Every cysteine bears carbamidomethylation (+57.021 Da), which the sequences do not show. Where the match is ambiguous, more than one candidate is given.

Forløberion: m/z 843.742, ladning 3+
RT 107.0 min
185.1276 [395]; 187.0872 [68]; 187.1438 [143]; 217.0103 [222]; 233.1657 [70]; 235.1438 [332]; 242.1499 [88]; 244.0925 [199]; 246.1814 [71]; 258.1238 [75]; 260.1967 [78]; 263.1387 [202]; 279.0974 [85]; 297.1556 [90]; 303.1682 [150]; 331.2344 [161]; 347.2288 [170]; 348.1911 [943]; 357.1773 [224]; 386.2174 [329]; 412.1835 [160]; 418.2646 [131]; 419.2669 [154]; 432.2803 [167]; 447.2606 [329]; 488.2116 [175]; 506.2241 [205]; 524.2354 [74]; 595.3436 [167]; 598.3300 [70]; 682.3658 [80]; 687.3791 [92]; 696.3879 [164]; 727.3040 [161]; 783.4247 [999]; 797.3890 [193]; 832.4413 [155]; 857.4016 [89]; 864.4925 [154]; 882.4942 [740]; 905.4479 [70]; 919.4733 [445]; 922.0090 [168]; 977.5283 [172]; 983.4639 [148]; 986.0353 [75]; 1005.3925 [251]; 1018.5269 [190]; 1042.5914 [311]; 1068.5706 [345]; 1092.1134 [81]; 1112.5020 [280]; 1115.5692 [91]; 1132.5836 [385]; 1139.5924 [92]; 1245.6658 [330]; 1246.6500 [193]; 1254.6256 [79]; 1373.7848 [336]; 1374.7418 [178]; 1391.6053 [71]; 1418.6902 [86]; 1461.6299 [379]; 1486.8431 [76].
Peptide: KAWPAQDWEYDAWVSTYTAIK
P(correct): 0.99
Formula: C120H165N27O34
Theoretical neutral mass: 2528.2012 Da
Cleavages seen: 15 of 20
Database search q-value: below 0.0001
Species: Streptococcus mutans
Neutral mass: 2528.204 Da
Order taken from the database: K1-W3, P4-Q6, I20-K21
Annotation:
| m/z | ion |
|---|---|
| 260.1967 | y2 |
| 331.2344 | y3 |
| 432.2803 | y4 |
| 595.3436 | y5 |
| 696.3879 | y6 |
| 783.4247 | y7 |
| 882.4942 | y8 |
| 1068.5706 | y9 |
| 1139.5924 | y10 |
| 1254.6256 | y11 |
| 386.2174 | b3 |
| 682.3658 | b6 |
| 797.3890 | b7 |
| 983.4639 | b8 |
| 1112.5020 | b9 |
| 1461.6299 | b12 |
| 864.4925 | y8-18 |
| 297.1556 | internal-PAQ |
| 412.1835 | internal-PAQD |
| 727.3040 | internal-PAQDWE |
Likely also present: ALYVLQDAGLIKLNVSGDELATVK [z=3] - b2 185.1276, y2 246.1814, y3 347.2288, b3 348.1911, y4 418.2646, b4 447.2606, y8 832.4413, y9 919.4733, y11 1132.5836, y12 1245.6658, y14 1486.8431

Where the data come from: The sample was taken from Streptococcus mutans serotype C. Experimental condition: material: cytoplasmic membrane; medium: Terleckyj defined medium; genotype: srtA deletion. Digestion protease: trypsin. The mass spectrometer was Q Exactive HF.